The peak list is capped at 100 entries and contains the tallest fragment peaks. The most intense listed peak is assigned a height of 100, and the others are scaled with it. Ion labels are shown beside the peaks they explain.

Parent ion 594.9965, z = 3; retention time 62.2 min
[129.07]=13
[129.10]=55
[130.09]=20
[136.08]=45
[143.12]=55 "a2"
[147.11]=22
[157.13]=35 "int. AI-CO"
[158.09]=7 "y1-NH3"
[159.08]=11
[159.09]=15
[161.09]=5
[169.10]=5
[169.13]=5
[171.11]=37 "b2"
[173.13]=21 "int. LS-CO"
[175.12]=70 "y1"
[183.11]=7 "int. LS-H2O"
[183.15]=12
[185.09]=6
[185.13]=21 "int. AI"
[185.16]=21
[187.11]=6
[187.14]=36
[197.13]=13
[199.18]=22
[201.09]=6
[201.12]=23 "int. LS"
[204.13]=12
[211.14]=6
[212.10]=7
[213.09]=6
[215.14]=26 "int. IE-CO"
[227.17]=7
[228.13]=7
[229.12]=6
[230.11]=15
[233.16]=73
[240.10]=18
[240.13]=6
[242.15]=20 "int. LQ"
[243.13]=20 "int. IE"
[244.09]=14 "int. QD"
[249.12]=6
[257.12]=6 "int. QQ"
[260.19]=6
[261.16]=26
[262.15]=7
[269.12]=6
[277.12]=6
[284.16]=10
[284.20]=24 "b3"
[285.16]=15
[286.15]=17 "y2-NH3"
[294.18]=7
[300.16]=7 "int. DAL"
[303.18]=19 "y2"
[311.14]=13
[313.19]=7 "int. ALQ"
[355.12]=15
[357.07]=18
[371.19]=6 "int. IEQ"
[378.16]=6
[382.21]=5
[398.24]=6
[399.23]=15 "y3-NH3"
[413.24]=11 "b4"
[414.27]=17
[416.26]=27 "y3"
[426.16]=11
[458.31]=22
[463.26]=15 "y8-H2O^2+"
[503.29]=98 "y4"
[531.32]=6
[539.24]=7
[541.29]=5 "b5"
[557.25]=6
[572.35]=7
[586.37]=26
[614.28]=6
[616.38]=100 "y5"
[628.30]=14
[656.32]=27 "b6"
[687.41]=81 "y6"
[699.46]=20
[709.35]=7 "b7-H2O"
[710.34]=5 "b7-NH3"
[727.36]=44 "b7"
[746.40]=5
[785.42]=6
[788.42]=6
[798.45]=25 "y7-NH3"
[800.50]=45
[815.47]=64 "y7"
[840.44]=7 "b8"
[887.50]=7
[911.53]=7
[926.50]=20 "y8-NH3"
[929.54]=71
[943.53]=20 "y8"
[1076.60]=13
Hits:
* VAIEQDALQQALSLQR [99%]
Modifications: none | Calculated monoisotopic mass: 1781.9636 Da | Precursor mass error: +2.3 ppm | Intensity explained: 52% | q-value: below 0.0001 | Protein: Conserved Oligomeric Golgi complex subunit 6 C-terminal domain-containing protein (PHATRDRAFT_44715, B7FVD5) | Location: 58-73 | Precursor neutral mass: 1781.968 Da

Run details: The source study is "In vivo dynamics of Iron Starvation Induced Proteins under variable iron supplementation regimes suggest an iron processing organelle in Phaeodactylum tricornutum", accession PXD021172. The sample was taken from Phaeodactylum tricornutum. Conditions of this sample: material: cells. Digestion protease: trypsin. Mass spectrometer: Q Exactive Plus.